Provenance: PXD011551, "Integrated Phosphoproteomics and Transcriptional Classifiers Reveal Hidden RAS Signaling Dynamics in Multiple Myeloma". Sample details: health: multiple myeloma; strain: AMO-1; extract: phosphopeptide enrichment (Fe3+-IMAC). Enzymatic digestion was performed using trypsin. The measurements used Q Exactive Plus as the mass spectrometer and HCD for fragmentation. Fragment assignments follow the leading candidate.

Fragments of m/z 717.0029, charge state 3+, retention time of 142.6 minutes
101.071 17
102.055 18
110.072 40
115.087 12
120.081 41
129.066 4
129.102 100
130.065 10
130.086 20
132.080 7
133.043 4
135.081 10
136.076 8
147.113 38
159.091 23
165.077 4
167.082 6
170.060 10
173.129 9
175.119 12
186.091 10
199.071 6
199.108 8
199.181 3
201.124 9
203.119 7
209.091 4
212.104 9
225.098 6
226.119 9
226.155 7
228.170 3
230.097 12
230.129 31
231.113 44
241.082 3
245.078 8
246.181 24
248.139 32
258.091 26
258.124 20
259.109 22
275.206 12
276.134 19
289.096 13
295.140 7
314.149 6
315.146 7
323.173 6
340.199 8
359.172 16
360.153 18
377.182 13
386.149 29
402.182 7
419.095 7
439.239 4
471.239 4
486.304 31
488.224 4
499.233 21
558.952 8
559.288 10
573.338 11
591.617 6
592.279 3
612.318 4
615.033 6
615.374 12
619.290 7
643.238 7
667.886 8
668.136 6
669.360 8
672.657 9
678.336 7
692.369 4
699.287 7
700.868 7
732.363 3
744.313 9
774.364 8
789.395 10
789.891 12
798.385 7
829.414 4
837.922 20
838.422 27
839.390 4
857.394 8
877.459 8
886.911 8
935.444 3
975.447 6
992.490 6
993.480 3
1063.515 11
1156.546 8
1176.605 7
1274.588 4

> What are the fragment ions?
101.071: a1
110.072: H immonium
120.081: F immonium
129.102: y1-H2O
130.086: y1-NH3
133.043: C(cam) immonium
147.113: y1
248.139: a2
258.124: b2-H2O
259.109: b2-NH3
275.206: y2
276.134: b2
340.199: PNK internal
359.172: b3-H2O
360.153: b3-NH3
377.182: b3
386.149: PC(cam)Q internal
402.182: C(cam)QL internal
439.239: y8-H3PO4++
486.304: y4
488.224: y8++
499.233: PC(cam)QL internal
612.318: PC(cam)QLL internal
744.313: b6-H2O
789.395: y14-H3PO4++
789.891: y14-H3PO4++ isotope
837.922: y15-H3PO4++
838.422: y15-H3PO4++ isotope
857.394: b7-H2O
877.459: y8-H3PO4
886.911: y15++
975.447: y8
992.490: y9-H3PO4
1156.546: b10-H2O
1176.605: y11-H3PO4
1274.588: y11

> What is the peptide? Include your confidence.
QFTPC(cam)QLLADHANS(ph)PNKK (99%)

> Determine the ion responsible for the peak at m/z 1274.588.
Ion y11 is the peak at m/z 1274.588: the last 11 residues (LADHANSPNKK), charge 1+.

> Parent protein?
Trifunctional enzyme subunit alpha, mitochondrial (HADHA, P40939), residues 743 to 760.

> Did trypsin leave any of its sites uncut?
Yes, 1; the enzyme did not cut after K17.

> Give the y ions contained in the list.
y1, y2, y4, y8, y11 and y15.